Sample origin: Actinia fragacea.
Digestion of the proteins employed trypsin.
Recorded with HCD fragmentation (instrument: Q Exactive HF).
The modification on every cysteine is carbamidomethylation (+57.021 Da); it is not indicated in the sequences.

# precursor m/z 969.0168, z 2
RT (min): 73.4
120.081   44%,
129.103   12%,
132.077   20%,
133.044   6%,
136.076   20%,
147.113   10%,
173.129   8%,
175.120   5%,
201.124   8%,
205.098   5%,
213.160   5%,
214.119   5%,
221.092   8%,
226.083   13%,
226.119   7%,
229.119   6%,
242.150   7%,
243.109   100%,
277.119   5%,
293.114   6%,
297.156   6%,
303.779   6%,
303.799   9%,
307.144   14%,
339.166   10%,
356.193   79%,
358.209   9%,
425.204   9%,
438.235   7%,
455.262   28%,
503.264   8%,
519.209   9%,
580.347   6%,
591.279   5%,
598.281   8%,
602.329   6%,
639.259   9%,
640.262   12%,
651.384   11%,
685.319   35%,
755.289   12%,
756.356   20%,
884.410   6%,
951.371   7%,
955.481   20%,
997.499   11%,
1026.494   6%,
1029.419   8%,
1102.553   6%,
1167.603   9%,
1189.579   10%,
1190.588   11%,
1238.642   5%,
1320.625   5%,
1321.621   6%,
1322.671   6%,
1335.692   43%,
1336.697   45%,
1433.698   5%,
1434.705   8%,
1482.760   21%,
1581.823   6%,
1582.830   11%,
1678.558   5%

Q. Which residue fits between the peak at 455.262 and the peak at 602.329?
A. The match is phenylalanine (F): gap 147.067, residue mass 147.068.

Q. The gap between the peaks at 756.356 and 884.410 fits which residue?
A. Gap 128.054: glutamine (Q), residue mass 128.059.

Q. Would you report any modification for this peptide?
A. The answer is no.

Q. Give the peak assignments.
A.
- y1 +K, 147.113
- y3 +YD, 425.204
- y5 +PY, 685.319
- y6 +A, 756.356
- y7 +Q, 884.410
- y8 +L, 997.499
- y10 +GI, 1167.603
- y11 +A, 1238.642
- y12 +P, 1335.692
- y13 +F, 1482.760
- y14 +V, 1581.823
- b2 +NQ, 243.109
- b3 +I, 356.193
- b4 +V, 455.262
- b5 +F, 602.329
- y1-18, 129.103
- b2-17, 226.083
- b3-17, 339.166
- b4-17, 438.235
- IV internal, 213.160
- PAG internal, 226.119
- QI internal, 242.150
- QAP internal, 297.156
- PAGILQ internal, 580.347
- imm F, 120.081
- imm Y, 136.076
- y12 13C, 1336.697

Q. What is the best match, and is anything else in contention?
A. NQIVFPAGILQAPYYDK (confidence 0.99)

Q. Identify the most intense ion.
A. The signal at m/z 243.109 corresponds to b2, namely the first 2 residues (NQ), charge 1+.